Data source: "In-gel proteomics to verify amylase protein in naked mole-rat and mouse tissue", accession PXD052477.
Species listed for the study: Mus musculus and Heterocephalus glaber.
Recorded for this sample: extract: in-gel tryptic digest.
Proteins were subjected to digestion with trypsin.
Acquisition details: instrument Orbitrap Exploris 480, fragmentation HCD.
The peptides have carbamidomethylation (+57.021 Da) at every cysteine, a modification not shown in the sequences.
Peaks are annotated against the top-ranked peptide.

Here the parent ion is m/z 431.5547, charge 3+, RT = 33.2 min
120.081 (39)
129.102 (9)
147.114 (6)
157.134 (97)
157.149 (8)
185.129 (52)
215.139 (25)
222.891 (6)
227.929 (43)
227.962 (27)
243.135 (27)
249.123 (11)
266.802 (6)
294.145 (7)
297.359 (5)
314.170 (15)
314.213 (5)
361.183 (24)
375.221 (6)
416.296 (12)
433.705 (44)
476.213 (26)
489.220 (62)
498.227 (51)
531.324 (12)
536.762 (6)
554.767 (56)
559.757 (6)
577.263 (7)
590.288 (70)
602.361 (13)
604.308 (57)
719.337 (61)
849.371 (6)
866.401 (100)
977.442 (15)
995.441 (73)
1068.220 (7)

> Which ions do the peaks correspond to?
361.183 -> y3, 476.213 -> y4, 604.308 -> y5, 719.337 -> y6, 866.401 -> y7, 433.705 -> y7^2, 995.441 -> y8, 498.227 -> y8^2, 554.767 -> y9^2, 590.288 -> y10^2, 185.129 -> b2, 294.145 -> y5-NH3^2, 849.371 -> y7-NH3, 977.442 -> y8-H2O, 489.220 -> y8-H2O^2, 157.134 -> a2, 215.139 -> internal LE-CO, 243.135 -> internal LE, 314.170 -> internal ALE, 120.081 -> immonium F

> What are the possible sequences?
IALEFDKDRAD
Probability: 99%